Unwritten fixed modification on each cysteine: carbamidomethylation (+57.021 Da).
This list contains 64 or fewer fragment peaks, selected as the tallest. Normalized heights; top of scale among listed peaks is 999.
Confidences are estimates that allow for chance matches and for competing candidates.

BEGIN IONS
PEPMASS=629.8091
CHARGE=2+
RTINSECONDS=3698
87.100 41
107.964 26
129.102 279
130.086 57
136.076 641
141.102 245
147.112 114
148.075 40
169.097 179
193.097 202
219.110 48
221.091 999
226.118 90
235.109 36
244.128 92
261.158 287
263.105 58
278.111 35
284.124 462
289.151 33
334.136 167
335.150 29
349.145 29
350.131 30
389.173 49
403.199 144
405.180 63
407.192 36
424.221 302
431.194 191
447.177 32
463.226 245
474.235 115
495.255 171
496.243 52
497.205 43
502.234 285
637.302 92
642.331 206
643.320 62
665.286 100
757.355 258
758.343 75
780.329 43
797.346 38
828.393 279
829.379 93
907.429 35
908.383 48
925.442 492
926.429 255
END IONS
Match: YGLPADFAYNK (almost certain, 99%)
Modified residues: none | Molecular formula: C60H83N13O17 | Monoisotopic mass: 1257.6030 Da | Precursor error: +0.5 ppm | Cleavages seen: 9 of 10 | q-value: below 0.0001 | Protein: Methyltransferase (SP_1378, A0A0H2UQI1) | Residues: 363-373 | Taxon: Streptococcus pneumoniae | Precursor neutral mass: 1257.604 Da | Residues whose order the peaks leave open: Y1-G2
Annotation: 129.102 [y1-H2O], 130.086 [y1-NH3], 136.076 [imm Y], 141.102 [int PA-CO], 147.112 [y1], 169.097 [int PA], 193.097 [a2], 221.091 [b2], 235.109 [int AY], 244.128 [y2-NH3], 261.158 [y2], 263.105 [int DF], 284.124 [int PAD], 405.180 [int ADFA], 407.192 [y3-NH3], 424.221 [y3], 431.194 [int PADF], 463.226 [y8^2], 495.255 [y4], 497.205 [int DFAY], 502.234 [int PADFA], 642.331 [y5], 757.355 [y6], 828.393 [y7], 907.429 [y8-H2O], 925.442 [y8]

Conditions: Taxonomy: Streptococcus pneumoniae TIGR4. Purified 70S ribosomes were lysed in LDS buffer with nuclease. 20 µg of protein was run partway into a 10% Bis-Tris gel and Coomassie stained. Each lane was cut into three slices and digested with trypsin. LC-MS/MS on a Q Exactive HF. Recorded for this sample: strain: TIGR4; material: purified 70S ribosome; extract: in-gel trypsin digest, three gel slices. Proteolysis was carried out with trypsin. Acquisition was done on Q Exactive HF.